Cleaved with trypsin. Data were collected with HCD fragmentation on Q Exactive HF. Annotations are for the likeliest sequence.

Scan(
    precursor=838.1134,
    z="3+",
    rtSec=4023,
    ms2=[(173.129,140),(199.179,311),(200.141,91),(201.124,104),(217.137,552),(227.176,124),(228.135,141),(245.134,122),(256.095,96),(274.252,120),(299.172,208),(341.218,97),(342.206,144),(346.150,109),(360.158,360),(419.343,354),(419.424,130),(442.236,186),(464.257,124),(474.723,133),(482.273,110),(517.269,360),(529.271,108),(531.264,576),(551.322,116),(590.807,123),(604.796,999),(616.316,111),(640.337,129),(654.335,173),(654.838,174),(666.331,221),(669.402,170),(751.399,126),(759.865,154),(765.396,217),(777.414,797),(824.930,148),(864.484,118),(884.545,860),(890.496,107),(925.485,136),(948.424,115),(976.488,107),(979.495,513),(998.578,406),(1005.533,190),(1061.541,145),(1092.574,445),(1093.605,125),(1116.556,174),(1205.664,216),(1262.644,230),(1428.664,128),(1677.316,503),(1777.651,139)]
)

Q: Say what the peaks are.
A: 604.796 b11(2+), 531.264 b10(2+), 217.137 a2, 979.495 y9, 1092.574 y10, 360.158 b3, 199.179 internal LL-CO, 666.331 y6, 765.396 y7, 1205.664 y11, 442.236 y4, 654.838 b12(2+)+i, 654.335 b12(2+), 824.930 b15(2+), 1061.541 b10, 474.723 b9(2+), 227.176 internal LL, 245.134 b2, 864.484 y8, 948.424 b9, 529.271 y5

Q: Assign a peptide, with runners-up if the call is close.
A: MIDVAHSHGLFVLLDVVHSHASK - 99%

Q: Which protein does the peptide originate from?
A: 1,4-alpha-glucan branching enzyme (AGBE-RA, U3NIM6), residues 296 to 318 (other genes whose proteins hold it: 2).

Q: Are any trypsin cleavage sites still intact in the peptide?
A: It has none.

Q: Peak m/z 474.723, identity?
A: The ion b9(2+) accounts for m/z 474.723: the first 9 residues (MIDVAHSHG), charge 2+.

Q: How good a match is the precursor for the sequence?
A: Calc. m/z 838.1092, error +5.1 ppm.